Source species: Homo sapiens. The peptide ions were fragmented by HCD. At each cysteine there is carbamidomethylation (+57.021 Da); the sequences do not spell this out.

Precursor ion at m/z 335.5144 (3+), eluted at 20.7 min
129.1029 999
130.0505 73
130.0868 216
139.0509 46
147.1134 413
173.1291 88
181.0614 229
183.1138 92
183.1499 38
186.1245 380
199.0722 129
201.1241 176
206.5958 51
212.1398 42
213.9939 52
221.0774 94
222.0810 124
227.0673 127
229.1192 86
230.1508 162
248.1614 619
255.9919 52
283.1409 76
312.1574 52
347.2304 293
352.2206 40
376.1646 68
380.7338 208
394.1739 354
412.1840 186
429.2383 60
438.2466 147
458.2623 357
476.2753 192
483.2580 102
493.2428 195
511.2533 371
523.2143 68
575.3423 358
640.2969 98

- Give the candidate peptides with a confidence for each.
  EDGKVEVTK, probability 99%

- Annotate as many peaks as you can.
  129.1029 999 y1-H2O
130.0505 73 n/a
130.0868 216 y1-NH3
139.0509 46 n/a
147.1134 413 y1
173.1291 88 int VT-CO
181.0614 229 n/a
183.1138 92 int VT-H2O
183.1499 38 n/a
186.1245 380 int GK
199.0722 129 n/a
201.1241 176 int VT
206.5958 51 b4-H2O^2
212.1398 42 n/a
213.9939 52 n/a
221.0774 94 n/a
222.0810 124 n/a
227.0673 127 b2-H2O
229.1192 86 int VE
230.1508 162 y2-H2O
248.1614 619 y2
255.9919 52 n/a
283.1409 76 n/a
312.1574 52 n/a
347.2304 293 y3
352.2206 40 y6^2
376.1646 68 n/a
380.7338 208 y7^2
394.1739 354 n/a
412.1840 186 b4-H2O
429.2383 60 y8-H2O^2
438.2466 147 y8^2
458.2623 357 y4-H2O
476.2753 192 y4
483.2580 102 n/a
493.2428 195 n/a
511.2533 371 b5-H2O
523.2143 68 n/a
575.3423 358 y5
640.2969 98 b6-H2O

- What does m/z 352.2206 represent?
  For m/z 352.2206, the assignment is y6^2: the last 6 residues (KVEVTK), charge 2+.

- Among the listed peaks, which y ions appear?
  y1, y2, y3, y4, y5, y6, y7 and y8.

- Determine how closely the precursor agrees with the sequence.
  The m/z calculates to 335.5135, so the error is +2.8 ppm.